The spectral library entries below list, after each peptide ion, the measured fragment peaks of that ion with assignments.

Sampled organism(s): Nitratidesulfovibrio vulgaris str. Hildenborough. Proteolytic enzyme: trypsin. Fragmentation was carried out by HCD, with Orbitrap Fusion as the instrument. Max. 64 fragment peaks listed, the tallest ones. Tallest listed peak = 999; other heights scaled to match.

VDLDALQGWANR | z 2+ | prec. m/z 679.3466
mz=101.071 | RelativeIntensity=70 | annotation=immonium Q
mz=104.678 | RelativeIntensity=82
mz=104.754 | RelativeIntensity=63
mz=110.259 | RelativeIntensity=81
mz=116.299 | RelativeIntensity=70
mz=130.092 | RelativeIntensity=68
mz=146.325 | RelativeIntensity=70
mz=155.478 | RelativeIntensity=70
mz=155.633 | RelativeIntensity=66
mz=157.134 | RelativeIntensity=96
mz=173.478 | RelativeIntensity=999
mz=175.120 | RelativeIntensity=128 | annotation=y1
mz=189.411 | RelativeIntensity=73
mz=189.562 | RelativeIntensity=60
mz=199.181 | RelativeIntensity=81
mz=201.124 | RelativeIntensity=92
mz=203.067 | RelativeIntensity=71
mz=215.103 | RelativeIntensity=120 | annotation=b2
mz=229.119 | RelativeIntensity=219
mz=235.505 | RelativeIntensity=60
mz=251.104 | RelativeIntensity=124
mz=254.586 | RelativeIntensity=63
mz=254.720 | RelativeIntensity=69
mz=261.156 | RelativeIntensity=96
mz=276.659 | RelativeIntensity=62
mz=279.099 | RelativeIntensity=86
mz=300.156 | RelativeIntensity=129 | annotation=LDA internal
mz=301.049 | RelativeIntensity=78
mz=301.152 | RelativeIntensity=84
mz=329.368 | RelativeIntensity=76
mz=344.146 | RelativeIntensity=94 | annotation=DLD internal
mz=374.241 | RelativeIntensity=70
mz=415.185 | RelativeIntensity=187 | annotation=DLDA internal
mz=451.261 | RelativeIntensity=64
mz=464.761 | RelativeIntensity=63
mz=546.283 | RelativeIntensity=128 | annotation=y4
mz=551.562 | RelativeIntensity=64
mz=556.793 | RelativeIntensity=97
mz=557.297 | RelativeIntensity=101
mz=574.320 | RelativeIntensity=65
mz=593.309 | RelativeIntensity=95
mz=603.301 | RelativeIntensity=674 | annotation=y5
mz=621.047 | RelativeIntensity=64
mz=640.409 | RelativeIntensity=61
mz=641.820 | RelativeIntensity=67
mz=687.428 | RelativeIntensity=71
mz=714.336 | RelativeIntensity=116 | annotation=y6-NH3
mz=718.786 | RelativeIntensity=72
mz=731.362 | RelativeIntensity=674 | annotation=y6
mz=757.462 | RelativeIntensity=62
mz=819.481 | RelativeIntensity=62
mz=844.445 | RelativeIntensity=560 | annotation=y7
mz=901.503 | RelativeIntensity=215
mz=906.507 | RelativeIntensity=97
mz=915.485 | RelativeIntensity=416 | annotation=y8
mz=972.537 | RelativeIntensity=71
mz=1002.529 | RelativeIntensity=209
mz=1030.506 | RelativeIntensity=523 | annotation=y9
mz=1069.136 | RelativeIntensity=61
mz=1073.587 | RelativeIntensity=127
mz=1130.597 | RelativeIntensity=84
mz=1143.600 | RelativeIntensity=108 | annotation=y10
mz=1258.608 | RelativeIntensity=72 | annotation=y11
mz=1332.620 | RelativeIntensity=72
Confidence: firm, 99%

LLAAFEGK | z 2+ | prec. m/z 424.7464
mz=102.055 | RelativeIntensity=42 | annotation=immonium E
mz=120.081 | RelativeIntensity=374 | annotation=immonium F
mz=129.103 | RelativeIntensity=315 | annotation=y1-H2O
mz=130.087 | RelativeIntensity=41 | annotation=y1-NH3
mz=136.076 | RelativeIntensity=567
mz=141.103 | RelativeIntensity=34
mz=146.061 | RelativeIntensity=78
mz=146.104 | RelativeIntensity=32
mz=147.113 | RelativeIntensity=91 | annotation=y1
mz=155.082 | RelativeIntensity=35
mz=157.134 | RelativeIntensity=77 | annotation=LA-CO internal
mz=158.093 | RelativeIntensity=38
mz=173.480 | RelativeIntensity=253
mz=175.120 | RelativeIntensity=358
mz=185.129 | RelativeIntensity=75 | annotation=LA internal
mz=186.125 | RelativeIntensity=110 | annotation=y2-H2O
mz=191.119 | RelativeIntensity=29 | annotation=AF-CO internal
mz=197.129 | RelativeIntensity=42
mz=199.181 | RelativeIntensity=999 | annotation=a2
mz=202.898 | RelativeIntensity=31
mz=204.135 | RelativeIntensity=598 | annotation=y2
mz=219.114 | RelativeIntensity=33 | annotation=AF internal
mz=226.120 | RelativeIntensity=38
mz=227.176 | RelativeIntensity=379 | annotation=b2
mz=233.093 | RelativeIntensity=169
mz=245.130 | RelativeIntensity=39
mz=249.124 | RelativeIntensity=39 | annotation=FE-CO internal
mz=250.120 | RelativeIntensity=641
mz=254.640 | RelativeIntensity=31
mz=256.167 | RelativeIntensity=48 | annotation=LAA internal
mz=257.162 | RelativeIntensity=94
mz=261.089 | RelativeIntensity=33
mz=274.188 | RelativeIntensity=36
mz=277.120 | RelativeIntensity=126 | annotation=FE internal
mz=278.115 | RelativeIntensity=95
mz=287.140 | RelativeIntensity=34
mz=290.151 | RelativeIntensity=152 | annotation=AAF internal
mz=298.215 | RelativeIntensity=35 | annotation=b3
mz=315.168 | RelativeIntensity=308 | annotation=y3-H2O
mz=328.199 | RelativeIntensity=41
mz=333.178 | RelativeIntensity=273 | annotation=y3
mz=334.141 | RelativeIntensity=81 | annotation=FEG internal
mz=345.226 | RelativeIntensity=303
mz=358.210 | RelativeIntensity=178
mz=386.216 | RelativeIntensity=84
mz=391.200 | RelativeIntensity=110
mz=407.729 | RelativeIntensity=47
mz=419.197 | RelativeIntensity=73 | annotation=AAFE internal
mz=429.248 | RelativeIntensity=89
mz=430.303 | RelativeIntensity=32
mz=458.310 | RelativeIntensity=746
mz=480.248 | RelativeIntensity=305 | annotation=y4
mz=490.581 | RelativeIntensity=30
mz=542.333 | RelativeIntensity=33
mz=551.285 | RelativeIntensity=254 | annotation=y5
mz=571.395 | RelativeIntensity=782
mz=571.443 | RelativeIntensity=35
mz=622.322 | RelativeIntensity=870 | annotation=y6
mz=622.379 | RelativeIntensity=38
mz=699.423 | RelativeIntensity=32
mz=706.847 | RelativeIntensity=31
mz=734.461 | RelativeIntensity=84
mz=735.405 | RelativeIntensity=195 | annotation=y7
mz=744.439 | RelativeIntensity=182
Confidence: firm, 99%

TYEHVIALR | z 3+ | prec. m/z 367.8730
mz=104.485 | RelativeIntensity=58
mz=104.489 | RelativeIntensity=59
mz=104.492 | RelativeIntensity=61
mz=104.546 | RelativeIntensity=52
mz=104.556 | RelativeIntensity=49
mz=110.060 | RelativeIntensity=54
mz=110.064 | RelativeIntensity=60
mz=110.068 | RelativeIntensity=58
mz=110.072 | RelativeIntensity=730 | annotation=immonium H
mz=116.090 | RelativeIntensity=53
mz=116.116 | RelativeIntensity=61
mz=116.129 | RelativeIntensity=51
mz=116.158 | RelativeIntensity=49
mz=120.081 | RelativeIntensity=90
mz=122.624 | RelativeIntensity=60
mz=122.672 | RelativeIntensity=53
mz=129.732 | RelativeIntensity=53
mz=136.076 | RelativeIntensity=539 | annotation=immonium Y
mz=137.501 | RelativeIntensity=53
mz=137.507 | RelativeIntensity=55
mz=137.562 | RelativeIntensity=50
mz=145.962 | RelativeIntensity=58
mz=157.134 | RelativeIntensity=59 | annotation=IA-CO internal
mz=165.399 | RelativeIntensity=54
mz=173.481 | RelativeIntensity=633
mz=175.119 | RelativeIntensity=354 | annotation=y1
mz=176.580 | RelativeIntensity=58
mz=176.610 | RelativeIntensity=64
mz=176.698 | RelativeIntensity=68
mz=185.129 | RelativeIntensity=49 | annotation=IA internal
mz=189.002 | RelativeIntensity=58
mz=192.102 | RelativeIntensity=58
mz=202.744 | RelativeIntensity=70
mz=209.141 | RelativeIntensity=337 | annotation=HV-CO internal
mz=218.137 | RelativeIntensity=57
mz=221.104 | RelativeIntensity=163
mz=235.246 | RelativeIntensity=75
mz=237.124 | RelativeIntensity=414 | annotation=a2
mz=237.135 | RelativeIntensity=104 | annotation=HV internal
mz=249.099 | RelativeIntensity=387 | annotation=EH-H2O internal
mz=254.247 | RelativeIntensity=64
mz=254.316 | RelativeIntensity=59
mz=254.451 | RelativeIntensity=49
mz=265.119 | RelativeIntensity=87 | annotation=b2
mz=267.110 | RelativeIntensity=356 | annotation=EH internal
mz=271.177 | RelativeIntensity=89 | annotation=y2-NH3
mz=275.908 | RelativeIntensity=59
mz=276.021 | RelativeIntensity=88
mz=288.204 | RelativeIntensity=87 | annotation=y2
mz=328.332 | RelativeIntensity=49
mz=328.388 | RelativeIntensity=68
mz=348.168 | RelativeIntensity=57 | annotation=EHV-H2O internal
mz=354.731 | RelativeIntensity=230 | annotation=y6^2
mz=359.241 | RelativeIntensity=487 | annotation=y3
mz=360.483 | RelativeIntensity=61
mz=366.178 | RelativeIntensity=68 | annotation=EHV internal
mz=430.174 | RelativeIntensity=103 | annotation=YEH internal
mz=472.326 | RelativeIntensity=999 | annotation=y4
mz=506.989 | RelativeIntensity=51
mz=531.223 | RelativeIntensity=65 | annotation=b4
mz=571.395 | RelativeIntensity=686 | annotation=y5
mz=708.457 | RelativeIntensity=99 | annotation=y6
mz=742.358 | RelativeIntensity=55
mz=940.355 | RelativeIntensity=75
Confidence: firm, 99%

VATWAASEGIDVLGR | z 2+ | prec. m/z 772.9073
mz=104.755 | RelativeIntensity=49
mz=104.767 | RelativeIntensity=46
mz=110.338 | RelativeIntensity=49
mz=110.342 | RelativeIntensity=48
mz=110.351 | RelativeIntensity=44
mz=116.384 | RelativeIntensity=52
mz=116.397 | RelativeIntensity=49
mz=116.432 | RelativeIntensity=48
mz=122.940 | RelativeIntensity=50
mz=122.955 | RelativeIntensity=49
mz=123.042 | RelativeIntensity=47
mz=130.067 | RelativeIntensity=68
mz=137.826 | RelativeIntensity=49
mz=137.843 | RelativeIntensity=53
mz=146.255 | RelativeIntensity=44
mz=146.306 | RelativeIntensity=57
mz=146.324 | RelativeIntensity=45
mz=146.366 | RelativeIntensity=61
mz=155.594 | RelativeIntensity=53
mz=155.661 | RelativeIntensity=47
mz=159.092 | RelativeIntensity=190 | annotation=immonium W
mz=165.797 | RelativeIntensity=53
mz=165.869 | RelativeIntensity=49
mz=171.114 | RelativeIntensity=55 | annotation=b2
mz=173.481 | RelativeIntensity=487
mz=189.346 | RelativeIntensity=45
mz=189.448 | RelativeIntensity=49
mz=203.208 | RelativeIntensity=62
mz=203.242 | RelativeIntensity=46
mz=203.322 | RelativeIntensity=44
mz=203.413 | RelativeIntensity=54
mz=218.578 | RelativeIntensity=52
mz=218.591 | RelativeIntensity=44
mz=235.665 | RelativeIntensity=46
mz=254.151 | RelativeIntensity=53 | annotation=b3-H2O
mz=256.093 | RelativeIntensity=52
mz=260.140 | RelativeIntensity=76 | annotation=TW-CO internal
mz=272.162 | RelativeIntensity=82 | annotation=b3
mz=288.136 | RelativeIntensity=90 | annotation=TW internal
mz=329.160 | RelativeIntensity=64 | annotation=WAA internal
mz=329.227 | RelativeIntensity=54
mz=341.162 | RelativeIntensity=66 | annotation=ATW-H2O internal
mz=359.172 | RelativeIntensity=85 | annotation=ATW internal
mz=361.357 | RelativeIntensity=45
mz=361.494 | RelativeIntensity=51
mz=393.893 | RelativeIntensity=44
mz=412.234 | RelativeIntensity=71
mz=440.231 | RelativeIntensity=69 | annotation=b4-H2O
mz=444.294 | RelativeIntensity=214 | annotation=y4
mz=458.240 | RelativeIntensity=44 | annotation=b4
mz=501.246 | RelativeIntensity=53
mz=559.323 | RelativeIntensity=54 | annotation=y5
mz=622.522 | RelativeIntensity=51
mz=626.279 | RelativeIntensity=50
mz=708.245 | RelativeIntensity=50
mz=729.426 | RelativeIntensity=306 | annotation=y7
mz=819.467 | RelativeIntensity=46
mz=858.472 | RelativeIntensity=92 | annotation=y8
mz=898.475 | RelativeIntensity=53
mz=945.502 | RelativeIntensity=700 | annotation=y9
mz=1016.542 | RelativeIntensity=999 | annotation=y10
mz=1087.577 | RelativeIntensity=889 | annotation=y11
mz=1203.638 | RelativeIntensity=49
mz=1273.665 | RelativeIntensity=144 | annotation=y12
Confidence: firm, 99%